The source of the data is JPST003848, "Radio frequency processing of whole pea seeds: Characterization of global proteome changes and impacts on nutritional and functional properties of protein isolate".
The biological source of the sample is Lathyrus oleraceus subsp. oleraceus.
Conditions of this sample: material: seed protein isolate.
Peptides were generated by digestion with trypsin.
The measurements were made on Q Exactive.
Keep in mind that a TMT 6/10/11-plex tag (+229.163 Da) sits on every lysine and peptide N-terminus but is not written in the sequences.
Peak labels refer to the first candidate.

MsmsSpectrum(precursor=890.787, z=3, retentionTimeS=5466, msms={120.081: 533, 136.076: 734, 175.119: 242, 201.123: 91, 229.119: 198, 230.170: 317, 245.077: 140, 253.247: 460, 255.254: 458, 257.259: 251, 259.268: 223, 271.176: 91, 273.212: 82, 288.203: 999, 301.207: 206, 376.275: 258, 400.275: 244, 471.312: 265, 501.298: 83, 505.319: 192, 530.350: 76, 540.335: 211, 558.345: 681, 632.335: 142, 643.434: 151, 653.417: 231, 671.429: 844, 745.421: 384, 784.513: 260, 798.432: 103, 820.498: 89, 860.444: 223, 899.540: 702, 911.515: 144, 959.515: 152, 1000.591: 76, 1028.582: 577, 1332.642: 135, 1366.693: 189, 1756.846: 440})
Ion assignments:
175.12	y_1
288.20	y_2
632.34	y_6
745.42	y_7
860.44	y_8
959.52	y_9
1332.64	y_13
301.21	b_1
400.28	b_2
471.31	b_3
558.35	b_4
671.43	b_5
784.51	b_6
899.54	b_7
1028.58	b_8
271.18	y_2-NH3
540.34	b_4-H2O
653.42	b_5-H2O
273.21	a_1
530.35	a_4
643.43	a_5
1000.59	a_8
201.12	int SL
229.12	int ID
245.08	int DE
120.08	immonium F
136.08	immonium Y
230.17	intact tag
Assignment: AVASLIDEYFSNGDVDLAASDLR (high, 99%)
Modified residues: only the fixed ones
Explained intensity: 76%
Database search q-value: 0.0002
Source protein: Peptide chain release factor 1 (KIW84_041984, A0A9D5AQ11)
Protein's organism: Pisum sativum
Measured neutral mass: 2669.339 Da
Order taken from the database: Y9-F10, S11-D14, A18-D21